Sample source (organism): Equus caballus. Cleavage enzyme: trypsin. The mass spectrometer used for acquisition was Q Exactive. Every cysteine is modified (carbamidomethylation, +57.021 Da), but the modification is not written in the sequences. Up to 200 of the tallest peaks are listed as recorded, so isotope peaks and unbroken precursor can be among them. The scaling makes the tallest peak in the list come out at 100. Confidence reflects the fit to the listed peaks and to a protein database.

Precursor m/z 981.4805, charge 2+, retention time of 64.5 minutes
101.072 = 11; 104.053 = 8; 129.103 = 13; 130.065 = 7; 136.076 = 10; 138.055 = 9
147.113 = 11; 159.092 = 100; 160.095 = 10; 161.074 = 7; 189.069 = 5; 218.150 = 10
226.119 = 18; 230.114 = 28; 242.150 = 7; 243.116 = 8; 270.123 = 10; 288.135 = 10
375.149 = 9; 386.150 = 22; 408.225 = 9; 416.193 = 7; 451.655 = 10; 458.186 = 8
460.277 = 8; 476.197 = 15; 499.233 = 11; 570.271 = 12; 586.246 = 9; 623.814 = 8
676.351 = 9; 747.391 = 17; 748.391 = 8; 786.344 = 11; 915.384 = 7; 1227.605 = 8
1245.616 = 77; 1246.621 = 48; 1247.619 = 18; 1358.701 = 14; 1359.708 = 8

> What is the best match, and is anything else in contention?
GMWTQLPQCIATDELAK
Match confidence: near certain, 99%

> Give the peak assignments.
101.07 Q immonium; 104.05 M immonium; 129.10 y1-H2O; 147.11 y1; 159.09 W immonium; 160.10 W immonium M+1; 161.07 a2; 189.07 b2; 218.15 y2; 226.12 int PQ; 230.11 int TQ; 242.15 int QL; 270.12 int WT-H2O; 288.14 int WT; 375.15 b3; 386.15 int PQC; 416.19 int WTQ; 458.19 b4-H2O; 460.28 y4; 476.20 b4; 499.23 int LPQC; 570.27 int PQCIA; 586.25 b5-H2O; 676.35 y6; 747.39 y7; 748.39 y7 M+1; 1227.61 y11-H2O; 1245.62 y11; 1246.62 y11 M+1; 1247.62 y11 M+2; 1358.70 y12; 1359.71 y12 M+1

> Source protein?
Complement factor H (CFH, F7E3H8), residues 744 to 760.

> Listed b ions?
b2, b3 and b4.